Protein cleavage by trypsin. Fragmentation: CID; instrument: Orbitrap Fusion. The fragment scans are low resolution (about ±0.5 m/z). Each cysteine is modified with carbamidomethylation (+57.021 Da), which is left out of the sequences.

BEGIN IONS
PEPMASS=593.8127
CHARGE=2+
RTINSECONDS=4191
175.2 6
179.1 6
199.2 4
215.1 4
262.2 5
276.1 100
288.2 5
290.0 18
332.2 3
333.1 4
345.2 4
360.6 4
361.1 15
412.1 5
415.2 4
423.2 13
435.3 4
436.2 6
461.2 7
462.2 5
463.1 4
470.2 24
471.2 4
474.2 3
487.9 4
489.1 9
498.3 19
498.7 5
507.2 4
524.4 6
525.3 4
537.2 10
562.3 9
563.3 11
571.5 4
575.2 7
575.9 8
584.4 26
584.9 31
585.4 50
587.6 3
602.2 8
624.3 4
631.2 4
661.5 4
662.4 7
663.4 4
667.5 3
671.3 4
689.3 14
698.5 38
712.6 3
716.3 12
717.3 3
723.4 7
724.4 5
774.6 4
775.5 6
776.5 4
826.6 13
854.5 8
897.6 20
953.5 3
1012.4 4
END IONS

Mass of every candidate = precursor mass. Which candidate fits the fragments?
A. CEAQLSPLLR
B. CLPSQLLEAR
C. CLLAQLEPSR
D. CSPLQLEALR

Answer: A

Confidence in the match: 0.99
Identified fragments:
m/z 175.2: y(1)
m/z 288.2: y(2)
m/z 498.3: y(4)
m/z 698.5: y(6)
m/z 826.6: y(7)
m/z 897.6: y(8)
m/z 290.0: b(2)
m/z 361.1: b(3)
m/z 489.1: b(4)
m/z 602.2: b(5)
m/z 689.3: b(6)
m/z 1012.4: b(9)
m/z 671.3: b(6)-H2O
m/z 333.1: a(3)
m/z 461.2: a(4)
m/z 584.9: precursor-H2O^2